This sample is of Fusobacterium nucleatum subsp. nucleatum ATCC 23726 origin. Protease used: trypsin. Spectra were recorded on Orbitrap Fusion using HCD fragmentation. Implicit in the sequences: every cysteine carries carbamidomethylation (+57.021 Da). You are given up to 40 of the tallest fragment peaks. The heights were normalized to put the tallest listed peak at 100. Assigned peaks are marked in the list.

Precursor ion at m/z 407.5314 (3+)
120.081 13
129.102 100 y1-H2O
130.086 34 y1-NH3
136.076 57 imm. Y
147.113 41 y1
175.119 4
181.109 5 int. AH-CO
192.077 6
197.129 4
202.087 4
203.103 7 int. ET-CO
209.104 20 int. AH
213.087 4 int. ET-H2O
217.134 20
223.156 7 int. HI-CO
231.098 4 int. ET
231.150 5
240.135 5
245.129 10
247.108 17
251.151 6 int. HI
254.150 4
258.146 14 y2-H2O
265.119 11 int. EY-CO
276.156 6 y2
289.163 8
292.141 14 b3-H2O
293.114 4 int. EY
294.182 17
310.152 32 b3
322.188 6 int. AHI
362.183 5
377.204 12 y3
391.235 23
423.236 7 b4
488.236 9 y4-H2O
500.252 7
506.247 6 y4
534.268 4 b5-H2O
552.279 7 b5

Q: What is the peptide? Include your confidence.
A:
  TAHIEYETEK (confident, 99%)

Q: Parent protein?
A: Elongation factor Tu (tuf, Q8R603), residues 65 to 74.

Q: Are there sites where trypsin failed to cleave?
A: None.

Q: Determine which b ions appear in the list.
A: b3, b4 and b5.